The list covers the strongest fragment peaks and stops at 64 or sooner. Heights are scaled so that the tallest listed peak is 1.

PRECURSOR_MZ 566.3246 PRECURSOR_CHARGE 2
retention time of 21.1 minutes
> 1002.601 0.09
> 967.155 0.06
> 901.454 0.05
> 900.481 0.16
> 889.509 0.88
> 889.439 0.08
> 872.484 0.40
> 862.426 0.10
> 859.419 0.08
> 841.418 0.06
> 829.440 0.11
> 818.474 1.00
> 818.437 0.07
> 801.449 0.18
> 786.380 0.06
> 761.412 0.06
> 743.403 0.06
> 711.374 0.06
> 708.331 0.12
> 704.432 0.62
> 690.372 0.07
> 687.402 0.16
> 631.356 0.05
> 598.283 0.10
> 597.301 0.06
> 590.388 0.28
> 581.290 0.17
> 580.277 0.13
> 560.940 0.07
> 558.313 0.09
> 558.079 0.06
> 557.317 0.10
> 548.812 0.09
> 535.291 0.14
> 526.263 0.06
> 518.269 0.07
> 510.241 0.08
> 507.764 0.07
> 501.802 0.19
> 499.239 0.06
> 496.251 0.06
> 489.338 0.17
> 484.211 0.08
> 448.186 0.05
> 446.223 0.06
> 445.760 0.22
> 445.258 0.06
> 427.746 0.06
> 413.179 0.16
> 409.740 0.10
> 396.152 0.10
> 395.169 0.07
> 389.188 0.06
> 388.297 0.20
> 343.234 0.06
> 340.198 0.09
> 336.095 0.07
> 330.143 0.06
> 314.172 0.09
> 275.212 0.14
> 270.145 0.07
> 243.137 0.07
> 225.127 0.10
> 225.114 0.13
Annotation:
- y7, 818.474
- y8, 889.509
- y6, 704.432
- y8-NH3, 872.484
- y5, 590.388
- y3, 388.297
- y9++, 501.802
- y7-NH3, 801.449
- y4, 489.338
- y6-NH3, 687.402
- y2, 275.212
- y7++, 409.740
- b2-H2O, 225.127
- prec-H2O++, 557.317
- b3, 314.172
- y9, 1002.601
- b2, 243.137
- internal-TLK, 343.234
- y8++, 445.258
- internal-NNT, 330.143
Possible sequences:
* [+42.0106]-SLANNTTLKK [very high]
Modified residues: acetylation on the N-terminus
Calculated monoisotopic mass: 1130.6295 Da
Error: +4.5 ppm
Backbone bonds with an ion: 8 of 9
Observed mass: 1130.635 Da
Residues whose order the peaks leave open: none

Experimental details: The sample originates from Adineta vaga. Experimental condition: material: whole animal soluble protein extract. The digest was prepared with trypsin. Spectra were acquired on timsTOF Pro.